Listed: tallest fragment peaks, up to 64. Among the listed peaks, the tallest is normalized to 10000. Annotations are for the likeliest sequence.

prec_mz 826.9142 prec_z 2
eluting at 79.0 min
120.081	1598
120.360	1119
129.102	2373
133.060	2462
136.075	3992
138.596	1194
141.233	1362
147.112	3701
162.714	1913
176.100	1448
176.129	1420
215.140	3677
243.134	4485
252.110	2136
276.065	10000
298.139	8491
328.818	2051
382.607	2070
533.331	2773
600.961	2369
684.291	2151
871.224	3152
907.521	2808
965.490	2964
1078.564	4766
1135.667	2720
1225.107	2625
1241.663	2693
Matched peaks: 147.112 -> y1; 533.331 -> y5; 907.521 -> y8; 276.065 -> b2; 129.102 -> y1-H2O; 120.081 -> Imm-F
Candidates:
1. DC[Carbamidomethyl]LEEVVFQSVSIK (0.90)
PTMs: carbamidomethylation on C2
Error: +0.7 ppm
Backbone bonds with an ion: 4 of 13
Protein: 3-dehydroquinate synthase (aroB, A0AB73S659)
Protein's organism: Helicobacter pylori

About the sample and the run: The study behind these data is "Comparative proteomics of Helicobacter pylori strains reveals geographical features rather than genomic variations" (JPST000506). Proteins were subjected to digestion with trypsin.